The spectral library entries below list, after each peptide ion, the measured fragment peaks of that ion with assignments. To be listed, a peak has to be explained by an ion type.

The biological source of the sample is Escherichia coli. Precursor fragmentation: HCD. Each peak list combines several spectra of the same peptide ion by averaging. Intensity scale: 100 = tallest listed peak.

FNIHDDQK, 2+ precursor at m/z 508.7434
84.045 18 Q-NH3 immonium
84.081 73 K-NH3 immonium
86.097 62 L/I immonium
87.056 10 N immonium
88.039 10 D immonium
101.071 53 Q immonium
101.107 6 K immonium
110.071 68 H immonium
120.081 100 F immonium
129.102 83 y1-H2O
130.086 31 y1-NH3
147.113 51 y1
200.139 16 int(NI-CO)
223.155 6 int(IH-CO)
228.134 5 int(NI)
234.124 9 a2
244.093 4 int(DQ)
245.092 8 b2-NH3
251.150 12 int(IH)
253.093 10 int(HD)
257.161 17 y2-H2O
258.145 25 y2-NH3
262.118 33 b2
275.171 10 y2
321.646 4 y5 2+
368.120 18 int(HDD)
378.186 4 y6 2+
390.199 6 y3
481.208 9 int(IHDD)
496.179 5 int(HDDQ)
505.226 9 y4
642.284 17 y5
742.316 6 b6
755.363 11 y6
869.419 5 y7
Match confidence: firm, 99%

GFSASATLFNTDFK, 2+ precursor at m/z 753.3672
120.081 100 F immonium
129.102 16 y1-H2O
130.086 8 y1-NH3
147.113 17 y1
177.102 78 a2
205.097 38 b2
215.139 6 int(TL)
216.098 7 int(NT)
228.098 8 int(SAS-H2O)
246.108 7 int(SAS)
261.156 17 int(LF)
262.118 4 int(FN)
274.118 57 b3-H2O
292.129 30 b3
294.181 27 y2
345.155 17 b4-H2O
363.166 5 b4
409.208 11 y3
432.187 4 b5-H2O
510.256 15 y4
624.298 22 y5
771.367 43 y6
884.450 24 y7
985.498 39 y8
1056.535 23 y9
1125.554 6 y10-H2O
1143.567 37 y10
1214.604 10 y11
1301.638 10 y12
Match confidence: firm, 99%

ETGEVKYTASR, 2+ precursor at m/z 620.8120
102.055 13 a1
175.119 26 y1
187.071 26 int(GE)
213.087 16 b2-H2O
231.097 13 b2
399.150 16 b4-H2O
434.236 19 y4
505.766 24 y9 2+
556.292 29 y10 2+
597.299 56 y5
611.806 100 parent-H2O 2+
725.394 55 y6
824.458 27 y7
1010.519 17 y9
Match confidence: firm, 99%

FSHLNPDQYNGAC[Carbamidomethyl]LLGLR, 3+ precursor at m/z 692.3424
175.120 61 y1
345.227 78 y3
372.170 50 b3
458.312 62 y4
571.396 88 y5
599.302 96 b5
731.429 94 y6
859.486 100 y8
939.443 45 b8
Match confidence: firm, 99%

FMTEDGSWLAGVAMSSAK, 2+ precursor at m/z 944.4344
120.081 37 F immonium
129.103 29 y1-H2O
130.087 14 y1-NH3
147.113 30 y1
159.092 34 W immonium
200.140 10 y2-H2O
201.124 16 y2-NH3
203.103 11 int(TE-CO)
213.087 12 int(TE-H2O)
218.150 15 y2
231.098 18 int(TE)
233.096 16 int(MT)
251.122 99 a2
279.117 52 b2
305.183 23 y3
346.124 21 int(TED)
362.154 12 b3-H2O
380.165 23 b3
392.215 42 y4
523.256 34 y5
594.292 70 y6
750.383 83 y8
821.420 100 y9
916.490 42 y10-H2O
934.504 74 y10
1120.587 44 y11
1207.617 16 y12
1264.638 40 y13
1379.663 28 y14
1609.755 13 y16
1610.758 16 y16 M+1
Match confidence: firm, 99%

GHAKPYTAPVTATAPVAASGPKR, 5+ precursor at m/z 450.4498
155.083 10 int(GP)
169.099 7 int(AP)
169.135 73 int(PV-CO)
175.120 17 y1
195.089 22 b2
197.130 38 int(PV)
261.121 16 int(PY)
266.127 10 b3
294.845 43 y9 3+
308.185 7 y6 2+
343.703 27 y7 2+
393.237 17 y8 2+
404.711 12 b8-H2O 2+
413.717 33 b8 2+
441.765 100 y9 2+
453.238 13 b9-H2O 2+
457.290 11 y4
462.243 32 b9 2+
477.283 12 y10 2+
511.778 22 b10 2+
527.807 7 y11 2+
544.324 27 y5
553.296 19 b11-H2O 2+
562.302 16 b11 2+
615.363 28 y6
639.338 7 b13-H2O 2+
686.399 84 y7
785.468 22 y8
826.426 24 b8
882.520 19 y9
Match confidence: firm, 99%